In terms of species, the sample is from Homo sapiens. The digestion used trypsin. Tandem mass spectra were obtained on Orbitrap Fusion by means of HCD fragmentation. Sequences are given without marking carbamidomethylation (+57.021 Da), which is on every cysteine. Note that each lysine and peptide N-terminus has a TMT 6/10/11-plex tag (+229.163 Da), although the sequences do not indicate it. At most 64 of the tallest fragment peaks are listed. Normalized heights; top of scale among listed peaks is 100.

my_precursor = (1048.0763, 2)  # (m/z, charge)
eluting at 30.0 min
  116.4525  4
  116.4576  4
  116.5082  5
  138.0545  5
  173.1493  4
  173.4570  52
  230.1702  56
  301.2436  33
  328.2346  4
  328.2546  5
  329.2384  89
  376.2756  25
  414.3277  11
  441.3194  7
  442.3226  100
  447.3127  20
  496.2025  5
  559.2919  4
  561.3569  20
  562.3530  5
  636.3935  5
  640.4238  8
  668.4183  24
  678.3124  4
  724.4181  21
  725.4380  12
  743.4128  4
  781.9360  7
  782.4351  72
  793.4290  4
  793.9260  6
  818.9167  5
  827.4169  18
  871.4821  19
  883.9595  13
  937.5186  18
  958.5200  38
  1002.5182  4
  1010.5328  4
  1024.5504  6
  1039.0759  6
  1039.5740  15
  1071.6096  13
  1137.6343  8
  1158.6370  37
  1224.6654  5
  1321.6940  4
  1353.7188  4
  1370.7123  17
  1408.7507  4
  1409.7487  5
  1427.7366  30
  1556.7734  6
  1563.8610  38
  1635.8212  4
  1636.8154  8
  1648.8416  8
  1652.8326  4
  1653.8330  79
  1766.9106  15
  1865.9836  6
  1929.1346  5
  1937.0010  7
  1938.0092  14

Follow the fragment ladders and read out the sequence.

Charge 2+ and m/z 1048.0763 put the neutral mass of the precursor at 2094.138 Da.

y series (read from the C-terminus; start 19.018, water plus a proton):
y1 376.2756: +357.2578 = K(+229.16)
y2 447.3127: +71.0371 = A
y3 561.3569: +114.0442 = N
y4 724.4181: +163.0612 = Y
y5 871.4821: +147.0640 = F
y6 958.5200: +87.0379 = S
y7 1071.6096: +113.0896 = L/I
y8 1158.6370: +87.0274 = S
y10 1370.7123: +212.0753 = a mass that would fit D + P
y11 1427.7366: +57.0243 = G
y12 1556.7734: +129.0368 = E
y13 1653.8330: +97.0596 = P
y14 1766.9106: +113.0776 = L/I
MH+ - last y ion: 328.23 = V with the terminal +229.16

b series, N-terminal end first, starting from the mass of a proton (1.007):
b1 329.2384: +328.2311 = V with the terminal +229.16
b2 442.3226: +113.0842 = L/I
b4 668.4183: +226.0957 = a mass that would fit E + P
b5 725.4380: +57.0197 = G
b7 937.5186: +212.0806 = a mass that would fit D + P
b8 1024.5504: +87.0318 = S
b9 1137.6343: +113.0839 = L/I
b10 1224.6654: +87.0311 = S
b ion 1648.8416: +424.1762 = a gap, not read here
Mass difference, last b ion to MH+ minus H2O: 428.29 = a mass that would fit A + K(+229.16)

Sequence with mass gaps: VLPEG(212.0806 Da)SLSFYNAK. Mass does not tell L from I, so L stands for either.

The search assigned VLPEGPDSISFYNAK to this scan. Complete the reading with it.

PD accounts for the 212.0806 gap (calc. 212.080).
The peptide's calculated mass is 2094.140 Da.

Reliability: near certain
Interpreted peaks:
376.28 → y1
447.31 → y2
561.36 → y3
724.42 → y4
871.48 → y5
958.52 → y6
1071.61 → y7
1158.64 → y8
1370.71 → y10
1427.74 → y11
1556.77 → y12
1653.83 → y13
827.42 → y13++
1766.91 → y14
883.96 → y14++
329.24 → b1
442.32 → b2
668.42 → b4
725.44 → b5
937.52 → b7
1024.55 → b8
1137.63 → b9
1224.67 → b10
1648.84 → b13
1635.82 → y13-H2O
1636.82 → y13-NH3
1353.72 → b11-H2O
301.24 → a1
414.33 → a2
640.42 → a4
1039.08 → precursor-H2O++
496.20 → internal PEGPD
230.17 → intact tag